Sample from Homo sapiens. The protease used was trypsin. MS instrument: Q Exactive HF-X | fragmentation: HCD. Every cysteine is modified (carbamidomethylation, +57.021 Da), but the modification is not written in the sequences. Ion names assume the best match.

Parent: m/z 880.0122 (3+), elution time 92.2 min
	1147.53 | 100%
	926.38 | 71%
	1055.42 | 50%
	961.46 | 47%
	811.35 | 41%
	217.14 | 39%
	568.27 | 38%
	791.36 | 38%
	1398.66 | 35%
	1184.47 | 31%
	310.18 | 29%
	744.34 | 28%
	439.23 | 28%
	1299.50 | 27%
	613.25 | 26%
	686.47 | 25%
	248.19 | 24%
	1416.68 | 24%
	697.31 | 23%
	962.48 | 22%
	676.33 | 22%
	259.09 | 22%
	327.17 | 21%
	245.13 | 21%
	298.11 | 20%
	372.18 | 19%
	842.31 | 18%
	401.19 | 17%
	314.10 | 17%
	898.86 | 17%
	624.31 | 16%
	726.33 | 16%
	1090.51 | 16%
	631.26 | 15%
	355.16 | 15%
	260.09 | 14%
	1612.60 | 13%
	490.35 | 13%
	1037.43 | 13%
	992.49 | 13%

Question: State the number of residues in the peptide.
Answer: A total of 22 residues.

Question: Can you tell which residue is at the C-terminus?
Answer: Residue: arginine (R).

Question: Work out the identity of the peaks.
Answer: {"y2 +ER[+6.0201]": 310.18, "y3 +E": 439.23, "y4 +E": 568.27, "y5 +E": 697.31, "y6 +N": 811.35, "y7 +D": 926.38, "y8 +E": 1055.42, "y9 +E": 1184.47, "y10 +D": 1299.50, "b3 +GDS": 260.09, "b6 +IEE": 631.26, "b7 +I": 744.34, "y13-H3PO4": 1612.60, "y14-H3PO4(2+)": 842.31, "y15-H3PO4(2+)": 898.86, "b4-H2O": 355.16, "b6-H2O": 613.25, "b7-H2O": 726.33, "int(EE)": 259.09, "int(IEE)": 372.18}

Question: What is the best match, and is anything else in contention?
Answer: {"GDSIEEILADS[+79.9663]EDEEDNEEEER[+6.0201]": "99%"}

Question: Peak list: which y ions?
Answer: y2, y3, y4, y5, y6, y7, y8, y9 and y10.

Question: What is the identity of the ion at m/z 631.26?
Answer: m/z 631.26 is due to b6, that is, the first 6 residues (GDSIEE), charge 1+.

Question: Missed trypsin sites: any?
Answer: Zero.